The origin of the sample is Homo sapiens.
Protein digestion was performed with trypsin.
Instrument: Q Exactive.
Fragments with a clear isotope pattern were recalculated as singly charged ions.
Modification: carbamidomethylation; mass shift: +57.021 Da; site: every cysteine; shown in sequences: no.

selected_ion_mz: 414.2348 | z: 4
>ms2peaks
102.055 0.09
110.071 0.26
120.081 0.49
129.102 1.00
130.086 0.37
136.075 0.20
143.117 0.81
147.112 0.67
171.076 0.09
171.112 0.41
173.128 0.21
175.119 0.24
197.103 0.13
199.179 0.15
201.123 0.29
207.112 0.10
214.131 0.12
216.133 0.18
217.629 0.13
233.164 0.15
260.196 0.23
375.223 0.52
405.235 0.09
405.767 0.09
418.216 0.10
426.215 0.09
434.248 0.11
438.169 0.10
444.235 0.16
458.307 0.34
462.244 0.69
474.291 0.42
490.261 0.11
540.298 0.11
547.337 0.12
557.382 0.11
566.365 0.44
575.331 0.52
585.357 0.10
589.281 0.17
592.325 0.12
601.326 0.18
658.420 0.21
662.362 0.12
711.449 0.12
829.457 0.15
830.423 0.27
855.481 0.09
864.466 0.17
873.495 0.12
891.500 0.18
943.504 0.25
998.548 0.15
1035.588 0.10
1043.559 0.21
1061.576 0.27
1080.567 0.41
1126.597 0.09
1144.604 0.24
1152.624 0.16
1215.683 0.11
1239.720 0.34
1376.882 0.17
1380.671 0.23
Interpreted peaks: 120.081 is imm F, 129.102 is y1-H2O, 130.086 is y1-NH3, 147.112 is y1, 197.103 is b2-NH3, 214.131 is b2, 260.196 is y2, 375.223 is y3, 434.248 is a4, 444.235 is b4-H2O, 462.244 is b4, 474.291 is y4, 540.298 is b10^2+, 547.337 is a5, 575.331 is b5, 662.362 is b6, 864.466 is y8, 873.495 is b8-H2O, 891.500 is b8, 1061.576 is b10-H2O
Candidates:
1. GRFTISKTSTTVDLK (prob. 99%)
Modified residues: none; Chemical formula: C72H124N20O24; Monoisotopic mass: 1652.9097 Da; Precursor error: +0.2 ppm; Observed mass: 1652.910 Da; Residues the ladder does not order: G1-R2, F3-T4, S9-T10